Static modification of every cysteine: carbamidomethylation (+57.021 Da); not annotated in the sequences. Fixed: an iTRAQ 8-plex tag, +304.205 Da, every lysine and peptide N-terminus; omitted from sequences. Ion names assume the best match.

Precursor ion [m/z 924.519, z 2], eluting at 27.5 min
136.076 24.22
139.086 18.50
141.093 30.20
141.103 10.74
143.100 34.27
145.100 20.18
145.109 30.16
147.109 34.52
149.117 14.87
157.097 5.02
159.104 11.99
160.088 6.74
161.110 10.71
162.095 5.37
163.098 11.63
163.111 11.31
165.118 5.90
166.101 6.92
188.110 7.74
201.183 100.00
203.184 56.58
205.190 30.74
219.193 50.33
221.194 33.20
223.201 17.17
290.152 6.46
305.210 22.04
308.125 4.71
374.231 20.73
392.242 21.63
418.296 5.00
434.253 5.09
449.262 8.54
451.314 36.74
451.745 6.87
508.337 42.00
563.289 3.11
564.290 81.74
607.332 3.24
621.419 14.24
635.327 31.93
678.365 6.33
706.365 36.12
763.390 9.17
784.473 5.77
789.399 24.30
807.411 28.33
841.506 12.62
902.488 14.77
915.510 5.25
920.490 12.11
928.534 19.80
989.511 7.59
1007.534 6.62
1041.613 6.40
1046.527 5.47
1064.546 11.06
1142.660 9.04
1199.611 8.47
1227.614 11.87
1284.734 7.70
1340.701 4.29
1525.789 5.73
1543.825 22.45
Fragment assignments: 451.31 (y1) | 508.34 (y2) | 621.42 (y3) | 784.47 (y4) | 841.51 (y5) | 928.53 (y6) | 1041.61 (y7) | 1142.66 (y8) | 1284.73 (y10) | 392.24 (b1) | 449.26 (b2) | 564.29 (b3) | 635.33 (b4) | 706.37 (b5) | 807.41 (b6) | 920.49 (b7) | 1007.53 (b8) | 1064.55 (b9) | 1227.61 (b10) | 1340.70 (b11) | 789.40 (b6-H2O) | 902.49 (b7-H2O) | 989.51 (b8-H2O) | 1046.53 (b9-H2O) | 607.33 (a4) | 678.37 (a5) | 1199.61 (a10) | 915.51 (parent-H2O²⁺) | 308.13 (internal-SGY) | 136.08 (immonium Y) | 305.21 (tag ion)
Peptide call: SGDAATISGYLGK
Match confidence: very high, 99%
PTMs: only the fixed ones | Monoisotopic mass: 1847.0250 Da | Matched intensity: 45% | Protein match: DUF2252 domain-containing protein (MAE_02200, B0JM25) | Position in protein: 409-421

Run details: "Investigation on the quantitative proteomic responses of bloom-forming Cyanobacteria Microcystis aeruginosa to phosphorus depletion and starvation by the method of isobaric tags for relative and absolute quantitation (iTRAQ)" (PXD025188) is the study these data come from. Sampled organism(s): Microcystis aeruginosa. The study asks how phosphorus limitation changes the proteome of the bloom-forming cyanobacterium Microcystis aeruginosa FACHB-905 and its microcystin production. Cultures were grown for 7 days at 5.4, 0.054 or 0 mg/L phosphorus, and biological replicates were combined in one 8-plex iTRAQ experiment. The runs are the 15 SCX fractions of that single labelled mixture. Recorded for this sample: strain: FACHB-905; material: cells; medium: BG-11 with varied phosphorus; time: 7 days; mixed conditions: phosphorus 5.4 mg/L (2 replicates), 0.054 mg/L (3 replicates), 0 mg/L (3 replicates); fraction: SCX fraction 6. The digest was prepared with trypsin. The fragmentation method was HCD, and the measurements were made on Q Exactive HF.